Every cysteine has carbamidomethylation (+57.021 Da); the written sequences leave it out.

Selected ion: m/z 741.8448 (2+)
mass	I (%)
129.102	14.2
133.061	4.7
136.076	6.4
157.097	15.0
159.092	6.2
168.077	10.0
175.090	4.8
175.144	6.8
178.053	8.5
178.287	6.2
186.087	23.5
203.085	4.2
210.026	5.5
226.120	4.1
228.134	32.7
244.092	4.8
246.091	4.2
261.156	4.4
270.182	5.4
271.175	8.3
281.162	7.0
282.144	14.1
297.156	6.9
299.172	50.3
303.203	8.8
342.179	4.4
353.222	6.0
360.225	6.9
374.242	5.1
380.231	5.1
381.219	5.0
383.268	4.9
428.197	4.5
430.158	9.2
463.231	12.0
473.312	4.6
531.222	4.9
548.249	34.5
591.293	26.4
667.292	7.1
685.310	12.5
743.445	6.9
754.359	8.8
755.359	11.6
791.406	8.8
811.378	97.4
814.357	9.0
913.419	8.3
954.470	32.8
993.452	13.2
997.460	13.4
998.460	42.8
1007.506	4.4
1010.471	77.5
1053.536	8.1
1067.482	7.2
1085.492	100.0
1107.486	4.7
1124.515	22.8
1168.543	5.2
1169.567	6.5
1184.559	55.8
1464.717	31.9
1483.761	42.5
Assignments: y1 +N 133.061 | y6 548.249 | y7 +H 685.310 | y8 +E 814.357 | y9 +V 913.419 | y10 +P 1010.471 | y11 +N 1124.515 | b2 +GV 157.097 | b3 +A 228.134 | y6-NH3 531.222 | y10-NH3 993.452 | y11-NH3 1107.486 | a2 129.102 | internal PVEH 463.231
Sequences that fit: {"GVAMNPVEHPFGGGN": "99%"}
Mods: none
Monoisotopic mass: 1481.6721 Da
Precursor mass error: +2.0 ppm
Explained intensity: 26%
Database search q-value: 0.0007
Source protein: Large ribosomal subunit protein uL2 (Rpl8, P62918)
Protein positions: 201-215
Organism: Mus musculus
Observed mass: 1481.675 Da

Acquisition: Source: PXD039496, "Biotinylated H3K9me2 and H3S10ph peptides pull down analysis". The specimen is from Mus musculus. Sample conditions: strain: EGFP-SSC cell line; material: spermatogonial stem cell lysate; treatment: H3K9me2 peptide bait; time: 48 h differentiation co-culture; extract: biotin-streptavidin peptide pull-down, on-bead digest. The digestion used trypsin. Recorded on Orbitrap Fusion Lumos. The software merged each recognised isotope cluster into one peak at charge 1.